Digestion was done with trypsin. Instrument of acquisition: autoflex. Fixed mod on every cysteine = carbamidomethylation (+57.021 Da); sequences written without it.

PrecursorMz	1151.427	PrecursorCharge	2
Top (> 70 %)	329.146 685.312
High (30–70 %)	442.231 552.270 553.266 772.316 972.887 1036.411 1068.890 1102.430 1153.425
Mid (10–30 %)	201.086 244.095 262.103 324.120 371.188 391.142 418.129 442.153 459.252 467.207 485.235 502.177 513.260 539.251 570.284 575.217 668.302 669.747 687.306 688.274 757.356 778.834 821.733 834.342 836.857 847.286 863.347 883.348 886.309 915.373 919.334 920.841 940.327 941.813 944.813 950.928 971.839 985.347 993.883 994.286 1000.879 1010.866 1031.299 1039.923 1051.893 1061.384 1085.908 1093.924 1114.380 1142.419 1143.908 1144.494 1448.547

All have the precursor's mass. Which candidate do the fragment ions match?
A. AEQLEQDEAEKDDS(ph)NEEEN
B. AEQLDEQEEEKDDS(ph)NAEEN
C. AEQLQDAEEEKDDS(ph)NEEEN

Choose C, AEQLQDAEEEKDDS(ph)NEEEN.

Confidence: firm
Fragment annotation: 329.146 b3 | 685.312 b6 | 442.231 b4 | 1036.411 b18-H3PO4^2 | 553.266 b5-NH3 | 552.270 b5-H2O | 1102.430 prec-H3PO4^2 | 1061.384 y9-H3PO4 | 570.284 b5 | 502.177 y4-H2O | 201.086 b2 | 485.235 int(QLQD) | 391.142 y3 | 1448.547 y12-H3PO4 | 244.095 y2-H2O | 1031.299 y8 | 1142.419 prec-H2O^2 | 262.103 y2